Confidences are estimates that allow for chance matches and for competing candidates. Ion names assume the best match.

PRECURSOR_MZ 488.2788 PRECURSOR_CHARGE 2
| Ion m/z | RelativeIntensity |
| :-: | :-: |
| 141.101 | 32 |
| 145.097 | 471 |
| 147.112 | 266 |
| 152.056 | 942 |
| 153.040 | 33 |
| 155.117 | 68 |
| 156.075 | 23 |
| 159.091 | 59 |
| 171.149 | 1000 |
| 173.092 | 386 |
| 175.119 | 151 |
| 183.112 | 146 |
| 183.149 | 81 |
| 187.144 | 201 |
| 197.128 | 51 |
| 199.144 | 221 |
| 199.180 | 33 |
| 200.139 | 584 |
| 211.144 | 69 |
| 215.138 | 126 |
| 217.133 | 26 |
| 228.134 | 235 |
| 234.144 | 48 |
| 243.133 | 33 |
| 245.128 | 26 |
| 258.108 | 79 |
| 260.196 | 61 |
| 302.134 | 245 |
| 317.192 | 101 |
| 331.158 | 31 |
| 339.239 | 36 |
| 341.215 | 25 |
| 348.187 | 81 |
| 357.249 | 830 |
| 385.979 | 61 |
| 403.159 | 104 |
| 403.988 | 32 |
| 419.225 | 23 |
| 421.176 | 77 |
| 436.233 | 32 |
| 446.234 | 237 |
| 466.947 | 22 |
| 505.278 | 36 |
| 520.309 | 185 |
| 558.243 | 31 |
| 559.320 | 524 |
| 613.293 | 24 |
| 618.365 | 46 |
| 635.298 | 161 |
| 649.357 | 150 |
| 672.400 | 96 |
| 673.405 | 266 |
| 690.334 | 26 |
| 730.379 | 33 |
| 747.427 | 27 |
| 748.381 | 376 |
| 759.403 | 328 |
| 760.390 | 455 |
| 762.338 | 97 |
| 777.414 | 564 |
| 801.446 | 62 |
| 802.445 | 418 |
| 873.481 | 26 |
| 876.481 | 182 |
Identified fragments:
* 147.112 = y1
* 171.149 = a2
* 199.144 = b2
* 260.196 = y2
* 339.239 = y3-H2O
* 357.249 = y3
* 520.309 = y4
* 649.357 = y5
* 759.403 = y6-H2O
* 760.390 = y6-NH3
* 777.414 = y6
* 876.481 = y7
Likeliest peptide: VVQEYPLK 99%
Error: -0.7 ppm
Bonds covered: 7 of 7
Neutral mass: 974.543 Da

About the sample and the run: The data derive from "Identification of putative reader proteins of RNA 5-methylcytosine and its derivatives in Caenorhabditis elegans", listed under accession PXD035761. The specimen is from Caenorhabditis elegans. Experimental condition: material: whole worm lysate, RNA bait pulldown; time: gravid adult; medium: NGM plates with E. coli HB101. Proteins were digested with trypsin. Acquired on Q Exactive. Multiply charged fragments may be listed at their singly charged m/z, since the data were charge-deconvoluted.